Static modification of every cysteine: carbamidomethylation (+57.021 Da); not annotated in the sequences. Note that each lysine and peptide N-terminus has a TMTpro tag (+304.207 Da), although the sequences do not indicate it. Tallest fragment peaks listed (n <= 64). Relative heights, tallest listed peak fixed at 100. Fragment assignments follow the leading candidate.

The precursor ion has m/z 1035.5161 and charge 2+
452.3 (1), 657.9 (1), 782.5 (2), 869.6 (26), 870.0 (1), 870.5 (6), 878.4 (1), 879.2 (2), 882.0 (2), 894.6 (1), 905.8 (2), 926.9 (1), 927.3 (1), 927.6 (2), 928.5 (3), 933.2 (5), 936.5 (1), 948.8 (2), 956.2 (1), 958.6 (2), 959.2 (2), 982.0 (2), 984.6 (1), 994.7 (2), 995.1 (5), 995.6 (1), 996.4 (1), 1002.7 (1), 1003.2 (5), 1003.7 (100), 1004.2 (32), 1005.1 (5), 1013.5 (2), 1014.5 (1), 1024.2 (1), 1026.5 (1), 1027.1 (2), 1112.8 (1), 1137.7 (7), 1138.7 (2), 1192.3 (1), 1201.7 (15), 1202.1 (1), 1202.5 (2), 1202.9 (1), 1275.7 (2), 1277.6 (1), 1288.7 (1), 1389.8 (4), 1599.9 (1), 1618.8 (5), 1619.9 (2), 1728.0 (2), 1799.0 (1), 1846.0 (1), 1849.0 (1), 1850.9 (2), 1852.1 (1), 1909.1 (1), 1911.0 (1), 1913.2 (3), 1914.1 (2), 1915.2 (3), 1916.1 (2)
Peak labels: [(782.5, "y7"), (869.6, "y8"), (958.6, "b5"), (1201.7, "b7"), (1288.7, "b8"), (1389.8, "y12"), (1618.8, "y14"), (1619.9, "y14 iso1"), (1728.0, "b12")]
Peptide: M(ox)TQNYQDSPTLQAPR (confidence 0.99)
Intensity explained: 20%
Bond coverage: 6 of 14
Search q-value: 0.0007
Protein: Phosphatidylethanolamine binding protein 4 (PEBP4, F6S0N0)
Protein positions: 196-210
Protein's organism: Macaca mulatta
Cleavage: one end was not made by the enzyme
Residues whose order the peaks leave open: T2-Q3, N4-Y5, Q6-D7, P9-Q12, A13-R15

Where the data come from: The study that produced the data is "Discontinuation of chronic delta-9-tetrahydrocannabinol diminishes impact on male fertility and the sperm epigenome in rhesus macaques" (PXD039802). Organism: Macaca mulatta. Adult male rhesus macaques consumed daily THC edibles with stepwise dose increases, then stopped THC; each animal served as its own control. Seminal fluid was sampled before THC, at moderate and heavy THC doses, and after discontinuation, and compared by TMT quantitative proteomics. Recorded for this sample: run type: fraction series; material: seminal fluid; mixed conditions: pre-THC, moderate THC, heavy THC and post-discontinuation samples plus pooled reference. Protein digestion was performed with trypsin. Mass spectrometer used: Orbitrap Fusion. Low-resolution MS/MS; allow 0.5 m/z on fragment masses.